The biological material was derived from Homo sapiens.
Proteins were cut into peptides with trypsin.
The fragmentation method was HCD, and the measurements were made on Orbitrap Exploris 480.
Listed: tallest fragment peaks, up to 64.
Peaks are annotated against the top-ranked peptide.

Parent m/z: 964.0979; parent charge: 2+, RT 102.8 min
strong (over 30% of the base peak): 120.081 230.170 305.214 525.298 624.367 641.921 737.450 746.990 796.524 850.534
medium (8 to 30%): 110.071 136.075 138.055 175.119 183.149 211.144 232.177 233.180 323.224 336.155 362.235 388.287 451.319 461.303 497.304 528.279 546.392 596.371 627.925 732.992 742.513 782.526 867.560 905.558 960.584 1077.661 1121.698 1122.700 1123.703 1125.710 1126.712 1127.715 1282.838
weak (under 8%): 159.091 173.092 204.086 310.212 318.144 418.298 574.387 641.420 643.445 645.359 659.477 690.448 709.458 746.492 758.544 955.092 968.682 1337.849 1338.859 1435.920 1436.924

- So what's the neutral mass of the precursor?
  1926.181 Da, from (m/z − 1.00728) × 2.

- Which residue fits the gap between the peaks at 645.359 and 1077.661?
  Here the gap is 432.302, a match for lysine (K) with a TMTpro tag with its residue mass of 432.302.

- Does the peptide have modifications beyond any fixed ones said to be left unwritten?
  The answer is yes: a TMTpro tag on the N-terminus, a TMTpro tag on K6 and dioxidation on W10.

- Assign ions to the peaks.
  Y immonium (136.075); W immonium (159.091); PL-CO internal (183.149); PL internal (211.144); cleaved tag (305.214); PLV internal (310.212); y2-H2O (318.144); y2 (336.155); b1 (362.235); a2 (497.304); b2 (525.298); PLVW[Dioxidation] internal (528.279); IK[TMTpro] internal (546.392); a3 (596.371); b3 (624.367); b6++ (641.921); IK[TMTpro]P internal (643.445); y5 (645.359); IIK[TMTpro] internal (659.477); b7++ (690.448); a4 (709.458); b4 (737.450); K[TMTpro]PLV internal (742.513); b8++ (746.990); VIIK[TMTpro] internal (758.544); b9++ (796.524); b5 (850.534); b10++ (905.558); p-H2O++ (955.092); y6 (1077.661); b6 (1282.838)

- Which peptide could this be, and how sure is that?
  {"[TMTpro]-GYVIIK[TMTpro]PLVW[Dioxidation]V": "90%"}